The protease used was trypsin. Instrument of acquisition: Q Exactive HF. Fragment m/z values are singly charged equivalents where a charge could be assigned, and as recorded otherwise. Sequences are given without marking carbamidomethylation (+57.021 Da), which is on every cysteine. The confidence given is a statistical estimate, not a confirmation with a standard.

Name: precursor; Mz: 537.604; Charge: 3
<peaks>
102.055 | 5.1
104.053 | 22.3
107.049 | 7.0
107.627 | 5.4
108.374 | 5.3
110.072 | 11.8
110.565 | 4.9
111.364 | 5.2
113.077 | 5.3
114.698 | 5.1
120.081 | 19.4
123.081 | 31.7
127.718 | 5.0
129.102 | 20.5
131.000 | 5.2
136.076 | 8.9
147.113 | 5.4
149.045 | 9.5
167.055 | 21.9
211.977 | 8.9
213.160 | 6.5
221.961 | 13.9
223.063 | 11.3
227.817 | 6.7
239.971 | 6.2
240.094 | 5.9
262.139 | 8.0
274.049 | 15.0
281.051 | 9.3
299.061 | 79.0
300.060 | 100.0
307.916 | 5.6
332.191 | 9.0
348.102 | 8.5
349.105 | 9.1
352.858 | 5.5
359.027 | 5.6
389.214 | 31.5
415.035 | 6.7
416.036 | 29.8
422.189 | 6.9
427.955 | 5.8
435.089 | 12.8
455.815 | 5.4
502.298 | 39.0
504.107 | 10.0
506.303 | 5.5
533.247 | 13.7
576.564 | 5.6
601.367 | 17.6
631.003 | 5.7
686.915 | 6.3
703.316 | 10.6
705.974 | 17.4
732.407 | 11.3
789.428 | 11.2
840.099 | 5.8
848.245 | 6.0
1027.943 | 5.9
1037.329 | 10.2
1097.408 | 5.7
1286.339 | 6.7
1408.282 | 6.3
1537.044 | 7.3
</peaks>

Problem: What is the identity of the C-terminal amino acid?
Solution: Lysine (K).

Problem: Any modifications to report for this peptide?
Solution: None to report.

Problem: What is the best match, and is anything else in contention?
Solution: {"GRGDFTSTGMVLGGQK": "99%"}

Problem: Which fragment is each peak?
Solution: {"147.113": "y1", "332.191": "y3", "389.214": "y4", "502.298": "y5", "601.367": "y6", "732.407": "y7", "789.428": "y8", "533.247": "b5", "129.102": "y1-H2O", "703.316": "b7-H2O", "104.053": "immonium M", "120.081": "immonium F"}